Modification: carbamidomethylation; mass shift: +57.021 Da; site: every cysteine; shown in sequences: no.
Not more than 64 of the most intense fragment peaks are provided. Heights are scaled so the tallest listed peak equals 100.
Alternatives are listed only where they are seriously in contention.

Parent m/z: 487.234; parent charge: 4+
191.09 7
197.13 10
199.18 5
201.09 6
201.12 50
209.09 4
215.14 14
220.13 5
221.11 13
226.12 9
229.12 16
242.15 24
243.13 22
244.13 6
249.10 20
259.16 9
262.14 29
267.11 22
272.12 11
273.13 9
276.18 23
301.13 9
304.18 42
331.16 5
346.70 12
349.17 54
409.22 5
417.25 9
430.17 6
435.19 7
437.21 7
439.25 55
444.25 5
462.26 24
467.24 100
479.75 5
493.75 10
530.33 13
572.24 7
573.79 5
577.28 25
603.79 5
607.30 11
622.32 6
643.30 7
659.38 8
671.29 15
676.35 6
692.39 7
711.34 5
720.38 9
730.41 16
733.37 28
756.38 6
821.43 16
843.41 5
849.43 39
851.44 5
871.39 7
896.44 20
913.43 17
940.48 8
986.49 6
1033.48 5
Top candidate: RFYM[Oxidation]GLEHYGVDLSDK
Reliability: 99%
Next best: none in contention
Chemical formula: C87H128N22O27S | Theoretical neutral mass: 1944.9040 Da | Explained intensity: 74% | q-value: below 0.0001 | Protein match: EF-hand domain-containing protein (LMXM_36_3620, E9ATE1) | Location: 56-71 | Order not shown by the fragments: R1-F2, M4-G5, L6-E7, D15-K16
Identified fragments:
y2 262.14
y3 349.17
y4 462.26
y5 577.28
y6 676.35
y7 733.37
y8 896.44
b2 304.18
b3 467.24
b5 671.29
b7 913.43
y2-H2O 244.13
y3-H2O 331.16
y4-H2O 444.25
b5-CH4SO 607.30
b6-CH4SO 720.38
b7-CH4SO 849.43
b8-CH4SO 986.49
a2 276.18
a3 439.25
a5 643.30
int(LS) 201.12
int(LE-CO) 215.14
int(DL) 229.12
int(LE) 243.13
int(EH-H2O) 249.10
int(EH) 267.11
int(GVD) 272.12
int(HY-CO) 273.13
int(HY) 301.13
int(EHY) 430.17
int(YGVD) 435.19
int(GLEH) 437.21

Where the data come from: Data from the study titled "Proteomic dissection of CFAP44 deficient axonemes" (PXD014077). Sample species: Leishmania mexicana MHOM/GT/2001/U1103. The sample: strain: MHOM/GT/2001/U1103 Cas9 T7; material: flagellar skeletons (axonemes) of promastigotes; genotype: parental (Cas9 T7); extract: detergent- and salt-insoluble flagellar skeleton fraction. Protein digestion was performed with trypsin. Recorded with HCD fragmentation (instrument: Q Exactive).